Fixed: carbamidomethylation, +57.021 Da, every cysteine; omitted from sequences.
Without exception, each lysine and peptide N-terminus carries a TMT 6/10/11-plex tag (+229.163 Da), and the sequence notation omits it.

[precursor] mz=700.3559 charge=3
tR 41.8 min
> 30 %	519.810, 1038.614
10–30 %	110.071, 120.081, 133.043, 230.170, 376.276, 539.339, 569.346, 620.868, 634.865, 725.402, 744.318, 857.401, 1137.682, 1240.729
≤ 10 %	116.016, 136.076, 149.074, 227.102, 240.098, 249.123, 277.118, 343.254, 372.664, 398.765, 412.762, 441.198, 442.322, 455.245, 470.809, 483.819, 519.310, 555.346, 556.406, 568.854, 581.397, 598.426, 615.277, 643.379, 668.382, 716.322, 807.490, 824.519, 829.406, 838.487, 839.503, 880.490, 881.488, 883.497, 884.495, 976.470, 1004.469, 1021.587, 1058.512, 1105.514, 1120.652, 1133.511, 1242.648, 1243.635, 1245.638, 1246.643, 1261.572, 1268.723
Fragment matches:
376.276 y1+ +K
539.339 y2+ +Y
668.382 y3+ +E
725.402 y4+ +G
838.487 y5+ +L
1242.648 y8+ +FEQ
455.245 b2+ +QN(-nh3)
615.277 b3+ +C
744.318 b4+ +E
857.401 b5+ +L
1004.469 b6+ +F
1133.511 b7+ +E
1261.572 b8+ +Q
716.322 a4+
829.406 a5+
976.470 a6+
1105.514 a7+
120.081 imm. F
133.043 imm. C(cam)
136.076 imm. Y
230.170 intact tag
Best match: QN(-nh3)CELFEQLGEYK 0.45; else Q(-nh3)NCELFEQLGEYK 0.30
Positional isomers that this scan does not fully resolve.

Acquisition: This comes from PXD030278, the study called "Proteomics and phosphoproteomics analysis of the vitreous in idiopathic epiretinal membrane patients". Organism: Homo sapiens. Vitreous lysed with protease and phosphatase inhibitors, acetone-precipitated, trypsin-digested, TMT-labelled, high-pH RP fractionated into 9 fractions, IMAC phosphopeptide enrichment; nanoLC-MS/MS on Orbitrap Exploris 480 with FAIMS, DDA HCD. Recorded for this sample: material: vitreous humor. The digestion used trypsin. Fragmentation was carried out by HCD, with Orbitrap Exploris 480 as the instrument.